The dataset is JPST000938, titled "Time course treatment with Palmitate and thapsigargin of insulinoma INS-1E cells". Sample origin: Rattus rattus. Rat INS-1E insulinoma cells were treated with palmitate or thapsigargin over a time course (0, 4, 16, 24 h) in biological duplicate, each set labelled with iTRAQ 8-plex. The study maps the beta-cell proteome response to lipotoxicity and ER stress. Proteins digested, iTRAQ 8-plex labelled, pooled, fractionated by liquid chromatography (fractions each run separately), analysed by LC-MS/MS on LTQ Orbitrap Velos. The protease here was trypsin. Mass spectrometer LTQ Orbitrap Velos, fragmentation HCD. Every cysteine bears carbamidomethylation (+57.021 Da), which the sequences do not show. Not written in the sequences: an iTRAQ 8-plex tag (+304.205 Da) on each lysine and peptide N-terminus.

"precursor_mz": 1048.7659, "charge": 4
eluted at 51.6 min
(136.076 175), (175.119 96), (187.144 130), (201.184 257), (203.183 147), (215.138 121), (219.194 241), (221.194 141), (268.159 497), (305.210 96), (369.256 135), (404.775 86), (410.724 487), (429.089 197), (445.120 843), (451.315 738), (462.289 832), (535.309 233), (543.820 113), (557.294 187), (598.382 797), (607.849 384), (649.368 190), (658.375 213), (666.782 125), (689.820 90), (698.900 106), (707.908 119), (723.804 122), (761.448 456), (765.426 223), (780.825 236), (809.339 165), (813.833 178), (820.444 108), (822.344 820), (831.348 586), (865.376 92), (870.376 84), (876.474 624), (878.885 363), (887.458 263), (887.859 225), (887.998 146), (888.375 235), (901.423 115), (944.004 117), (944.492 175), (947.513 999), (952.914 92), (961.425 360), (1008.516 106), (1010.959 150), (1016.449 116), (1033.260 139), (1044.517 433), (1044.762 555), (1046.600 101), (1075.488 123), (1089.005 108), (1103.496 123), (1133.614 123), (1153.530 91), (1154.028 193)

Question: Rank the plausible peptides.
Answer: KADYQTVDDEIEANIEEIEANEEDIGDGFRR
Match confidence: 0.99

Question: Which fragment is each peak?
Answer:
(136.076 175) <imm. Y>, (175.119 96) <y1>, (187.144 130) <?>, (201.184 257) <?>, (203.183 147) <?>, (215.138 121) <?>, (219.194 241) <?>, (221.194 141) <?>, (268.159 497) <y4++>, (305.210 96) <cleaved tag>, (369.256 135) <b1++>, (404.775 86) <b2++>, (410.724 487) <y7++>, (429.089 197) <?>, (445.120 843) <?>, (451.315 738) <?>, (462.289 832) <b3++>, (535.309 233) <y4>, (543.820 113) <b4++>, (557.294 187) <?>, (598.382 797) <?>, (607.849 384) <b5++>, (649.368 190) <b6-H2O++>, (658.375 213) <b6++>, (666.782 125) <?>, (689.820 90) <y12++>, (698.900 106) <b7-H2O++>, (707.908 119) <b7++>, (723.804 122) <?>, (761.448 456) <?>, (765.426 223) <b8++>, (780.825 236) <?>, (809.339 165) <?>, (813.833 178) <?>, (820.444 108) <y7>, (822.344 820) <?>, (831.348 586) <?>, (865.376 92) <?>, (870.376 84) <?>, (876.474 624) <?>, (878.885 363) <?>, (887.458 263) <b10++>, (887.859 225) <?>, (887.998 146) <?>, (888.375 235) <?>, (901.423 115) <?>, (944.004 117) <b11++>, (944.492 175) <b11++ 13C>, (947.513 999) <?>, (952.914 92) <?>, (961.425 360) <?>, (1008.516 106) <b12++>, (1010.959 150) <?>, (1016.449 116) <?>, (1033.260 139) <?>, (1044.517 433) <prec-NH3++++>, (1044.762 555) <prec-NH3++++ 13C>, (1046.600 101) <?>, (1075.488 123) <?>, (1089.005 108) <y19++>, (1103.496 123) <?>, (1133.614 123) <?>, (1153.530 91) <y20++>, (1154.028 193) <y20++ 13C>

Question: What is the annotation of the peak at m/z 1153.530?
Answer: For m/z 1153.530, the assignment is y20++: the last 20 residues (EANIEEIEANEEDIGDGFRR), charge 2+.

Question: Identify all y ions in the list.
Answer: y1, y4, y7, y12, y19 and y20.

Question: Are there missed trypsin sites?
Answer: The peptide has 2, after K1 and R30.

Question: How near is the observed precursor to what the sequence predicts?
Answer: +0.1 ppm, based on a calculated m/z of 1048.7658.